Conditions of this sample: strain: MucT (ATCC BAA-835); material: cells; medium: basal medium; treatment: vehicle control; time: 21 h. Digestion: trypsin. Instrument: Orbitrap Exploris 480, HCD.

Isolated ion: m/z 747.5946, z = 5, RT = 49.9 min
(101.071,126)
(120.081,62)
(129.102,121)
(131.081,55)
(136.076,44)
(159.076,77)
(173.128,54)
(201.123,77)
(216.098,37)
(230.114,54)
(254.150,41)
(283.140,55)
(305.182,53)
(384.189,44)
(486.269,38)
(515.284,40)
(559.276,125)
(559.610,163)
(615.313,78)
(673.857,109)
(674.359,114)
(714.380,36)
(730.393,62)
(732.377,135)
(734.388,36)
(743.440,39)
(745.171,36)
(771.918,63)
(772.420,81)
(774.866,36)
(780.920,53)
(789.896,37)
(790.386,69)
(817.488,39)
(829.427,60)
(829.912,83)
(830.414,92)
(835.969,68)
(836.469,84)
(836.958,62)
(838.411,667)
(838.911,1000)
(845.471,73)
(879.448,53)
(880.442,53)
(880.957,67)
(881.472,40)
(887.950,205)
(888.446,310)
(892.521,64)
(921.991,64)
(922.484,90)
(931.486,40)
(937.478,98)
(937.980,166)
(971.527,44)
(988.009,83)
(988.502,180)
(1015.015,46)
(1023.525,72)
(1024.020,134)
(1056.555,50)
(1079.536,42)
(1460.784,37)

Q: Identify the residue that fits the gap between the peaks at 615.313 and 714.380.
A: Gap: 99.067 | Match: valine (V) | Residue mass: 99.068

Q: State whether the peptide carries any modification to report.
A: The answer is no.

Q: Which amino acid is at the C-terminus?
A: K (lysine).

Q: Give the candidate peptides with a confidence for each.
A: ASSQQLVTRFLDLTQATVVPDWLECDRDKLTGK
Assignment confidence: almost certain
Next best: none

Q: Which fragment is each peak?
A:
- Imm-Q, 101.071
- Imm-F, 120.081
- y1-18, 129.102
- a2, 131.081
- b2, 159.076
- y4-17(2+), 201.123
- int. SQ, 216.098
- int. TQ, 230.114
- y3, 305.182
- b9(2+), 486.269
- y14(3+), 559.276
- y14(3+) isotope, 559.610
- b6, 615.313
- b12(2+), 673.857
- b12(2+) isotope, 674.359
- b7, 714.380
- b13(2+), 730.393
- y12(2+), 732.377
- b14-18(2+), 771.918
- b14-17(2+), 772.420
- b14(2+), 780.920
- y13(2+), 789.896
- y7, 817.488
- y14(2+), 838.411
- y14(2+) isotope, 838.911
- y15(2+), 887.950
- y15(2+) isotope, 888.446
- b17-18(2+), 921.991
- b17-17(2+), 922.484
- y16(2+), 937.478
- y16(2+) isotope, 937.980
- b9, 971.527
- y17(2+), 988.009
- y17(2+) isotope, 988.502
- y18-17(2+), 1015.015
- y18(2+), 1023.525
- y18(2+) isotope, 1024.020

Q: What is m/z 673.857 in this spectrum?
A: For m/z 673.857, the assignment is b12(2+): the first 12 residues (ASSQQLVTRFLD), charge 2+.

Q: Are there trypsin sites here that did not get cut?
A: The number of missed sites is 3: after R9, R27 and K29.

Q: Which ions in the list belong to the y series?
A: y3, y7, y12, y13, y14, y15, y16, y17 and y18.